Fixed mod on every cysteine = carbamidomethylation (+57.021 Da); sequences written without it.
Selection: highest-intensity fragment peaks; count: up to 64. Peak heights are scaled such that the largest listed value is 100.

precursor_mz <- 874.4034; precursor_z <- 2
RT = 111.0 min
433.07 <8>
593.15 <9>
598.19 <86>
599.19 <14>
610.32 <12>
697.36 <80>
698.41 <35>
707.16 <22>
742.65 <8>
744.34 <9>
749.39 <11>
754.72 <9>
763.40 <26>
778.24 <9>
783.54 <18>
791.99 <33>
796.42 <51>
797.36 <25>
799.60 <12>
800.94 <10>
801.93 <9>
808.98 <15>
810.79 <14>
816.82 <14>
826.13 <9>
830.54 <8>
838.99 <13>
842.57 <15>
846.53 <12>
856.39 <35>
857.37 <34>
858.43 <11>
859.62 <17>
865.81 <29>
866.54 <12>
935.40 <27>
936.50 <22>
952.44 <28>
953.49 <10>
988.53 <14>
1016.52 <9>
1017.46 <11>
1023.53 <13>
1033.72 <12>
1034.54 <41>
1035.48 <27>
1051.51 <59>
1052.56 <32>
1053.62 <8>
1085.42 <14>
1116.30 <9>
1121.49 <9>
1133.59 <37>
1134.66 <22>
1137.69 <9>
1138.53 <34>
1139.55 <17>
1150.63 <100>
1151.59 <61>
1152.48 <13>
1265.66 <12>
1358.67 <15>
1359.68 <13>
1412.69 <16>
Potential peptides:
1) GANFGYDNLVVDM[Oxidation]LGF [very strong, 99%]
PTMs: oxidation on M13
Formula: C79H114N18O25S
Monoisotopic mass: 1746.7923 Da
Precursor mass error: -0.0 ppm
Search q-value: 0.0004
Taxon: Escherichia coli
Precursor neutral mass: 1746.792 Da
Cleavage: one end was not made by the enzyme
Annotated peaks:
y5	598.19
y5 isotope	599.19
b6	610.32
y6	697.36
y6 isotope	698.41
y7	796.42
y7 isotope	797.36
b9-NH3	935.40
b9	952.44
b9 isotope	953.49
y9	1023.53
b10	1051.51
b10 isotope	1052.56
y10-NH3	1121.49
b11-NH3	1133.59
b11-NH3 isotope	1134.66
y10	1138.53
y10 isotope	1139.55
b11	1150.63
b11 isotope	1151.59
b12	1265.66
y12	1358.67
y12 isotope	1359.68
b13	1412.69

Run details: The analysed material came from Escherichia coli. Experimental condition: method: C18 nanoLC, Orbitrap Fusion Lumos, positive mode, DDA CID. The enzyme used for digestion was trypsin. Fragmentation | CID. Fragments were measured at unit resolution, so match them within 0.5 m/z.